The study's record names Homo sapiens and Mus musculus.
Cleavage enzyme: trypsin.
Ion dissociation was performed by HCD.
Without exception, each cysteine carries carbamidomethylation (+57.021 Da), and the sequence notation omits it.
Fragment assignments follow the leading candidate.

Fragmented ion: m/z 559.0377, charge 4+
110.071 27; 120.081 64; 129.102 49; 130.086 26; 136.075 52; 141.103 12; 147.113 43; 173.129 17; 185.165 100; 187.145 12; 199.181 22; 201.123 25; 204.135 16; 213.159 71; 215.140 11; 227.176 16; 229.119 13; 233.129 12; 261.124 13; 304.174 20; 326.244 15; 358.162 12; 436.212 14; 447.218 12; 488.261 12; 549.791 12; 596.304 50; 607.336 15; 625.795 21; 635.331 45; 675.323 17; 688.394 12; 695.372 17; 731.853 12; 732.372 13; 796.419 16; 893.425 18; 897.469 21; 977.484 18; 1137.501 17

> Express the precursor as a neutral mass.
With 1.00728 as the proton mass, (m/z − 1.00728) × 4 = 2232.122 Da.

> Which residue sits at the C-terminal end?
Lysine, written K.

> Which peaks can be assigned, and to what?
147.113 y1 +K
596.304 y6
695.372 y7 +V
796.419 y8 +T
897.469 y9 +T
304.174 b2 +FR
488.261 b4 +PS
635.331 b5 +F
977.484 b9
129.102 y1-18
130.086 y1-17
607.336 a5
173.129 int VT-28
201.123 int VT
233.129 int PY-28
261.124 int PY
120.081 Imm-F
136.075 Imm-Y

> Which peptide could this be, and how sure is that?
FRPSFPASSPYVTTVGGTSFK
Match probability: 0.99

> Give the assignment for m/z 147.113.
The signal at m/z 147.113 corresponds to y1, namely the last residue (K), charge 1+.